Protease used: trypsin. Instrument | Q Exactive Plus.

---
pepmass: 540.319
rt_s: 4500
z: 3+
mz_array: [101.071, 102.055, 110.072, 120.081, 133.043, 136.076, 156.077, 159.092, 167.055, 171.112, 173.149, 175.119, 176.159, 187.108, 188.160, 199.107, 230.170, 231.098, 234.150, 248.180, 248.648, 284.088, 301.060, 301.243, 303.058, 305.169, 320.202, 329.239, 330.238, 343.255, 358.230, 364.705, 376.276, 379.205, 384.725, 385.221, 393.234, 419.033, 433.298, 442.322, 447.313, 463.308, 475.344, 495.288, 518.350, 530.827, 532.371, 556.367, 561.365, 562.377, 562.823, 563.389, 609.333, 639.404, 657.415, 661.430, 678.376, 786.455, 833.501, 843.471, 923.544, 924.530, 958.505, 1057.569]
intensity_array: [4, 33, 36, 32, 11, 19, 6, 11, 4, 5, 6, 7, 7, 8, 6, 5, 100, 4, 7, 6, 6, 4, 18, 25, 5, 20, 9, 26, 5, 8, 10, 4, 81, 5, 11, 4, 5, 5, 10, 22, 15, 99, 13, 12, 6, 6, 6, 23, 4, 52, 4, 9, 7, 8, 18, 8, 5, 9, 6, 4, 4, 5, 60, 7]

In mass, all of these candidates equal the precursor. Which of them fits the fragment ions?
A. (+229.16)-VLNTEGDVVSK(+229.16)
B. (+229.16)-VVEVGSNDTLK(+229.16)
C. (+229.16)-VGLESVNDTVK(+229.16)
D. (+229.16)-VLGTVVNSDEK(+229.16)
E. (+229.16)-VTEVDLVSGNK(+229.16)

The answer is A.

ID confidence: 99%
Assignments: 102.055 (E immonium), 187.108 (int(VS)), 230.170 (cleaved tag), 231.098 (int(TE)), 301.243 (a1), 329.239 (b1), 376.276 (y1), 442.322 (b2), 463.308 (y2), 556.367 (b3), 562.377 (y3), 639.404 (b4-H2O), 657.415 (b4), 786.455 (b5), 833.501 (y6), 843.471 (b6), 958.505 (b7), 1057.569 (b8)